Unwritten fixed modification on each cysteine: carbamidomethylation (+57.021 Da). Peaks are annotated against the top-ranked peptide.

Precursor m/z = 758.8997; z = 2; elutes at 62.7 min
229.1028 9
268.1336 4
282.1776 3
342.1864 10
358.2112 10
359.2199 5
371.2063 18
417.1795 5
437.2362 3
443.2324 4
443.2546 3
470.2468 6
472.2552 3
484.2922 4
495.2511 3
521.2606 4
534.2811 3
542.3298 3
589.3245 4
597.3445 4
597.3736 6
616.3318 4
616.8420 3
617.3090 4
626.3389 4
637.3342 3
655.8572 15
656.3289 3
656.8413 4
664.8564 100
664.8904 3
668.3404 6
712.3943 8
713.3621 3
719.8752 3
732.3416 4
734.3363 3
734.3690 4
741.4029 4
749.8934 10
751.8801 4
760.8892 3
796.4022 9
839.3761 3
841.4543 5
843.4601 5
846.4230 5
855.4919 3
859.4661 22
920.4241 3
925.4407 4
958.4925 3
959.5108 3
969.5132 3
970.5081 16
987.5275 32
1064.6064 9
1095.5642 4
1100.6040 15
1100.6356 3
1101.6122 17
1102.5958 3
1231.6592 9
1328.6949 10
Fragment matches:
int(PM): 229.1028
b3-H2O: 268.1336
int(PMI): 342.1864
y3: 371.2063
b4: 417.1795
int(TPMI): 443.2324
int(PMIQ): 470.2468
y4: 484.2922
y5: 597.3736
y10++: 616.3318
int(PMIQF): 617.3090
y11-H2O++: 655.8572
y11-NH3++: 656.3289
y11++: 664.8564
y6: 712.3943
int(PMIQFN[Deamidated]): 732.3416
precursor-H2O++: 749.8934
y7-H2O: 841.4543
y7: 859.4661
b8: 920.4241
y8-H2O: 969.5132
y8-NH3: 970.5081
y8: 987.5275
y9: 1100.6040
y9 13C: 1101.6122
y10: 1231.6592
y11: 1328.6949
Assignment: STPMIQFN[Deamidated]LLHSK - very high
Chemical formula: C68H109N17O20S
Calculated mass: 1515.7756 Da
Mass error: +6.1 ppm
Explained intensity: 70%

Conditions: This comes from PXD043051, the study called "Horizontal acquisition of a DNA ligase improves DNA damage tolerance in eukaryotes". Species of origin: Adineta vaga. Recorded for this sample: material: whole animal soluble protein extract. The proteins were cleaved with trypsin. The mass spectrometer was timsTOF Pro.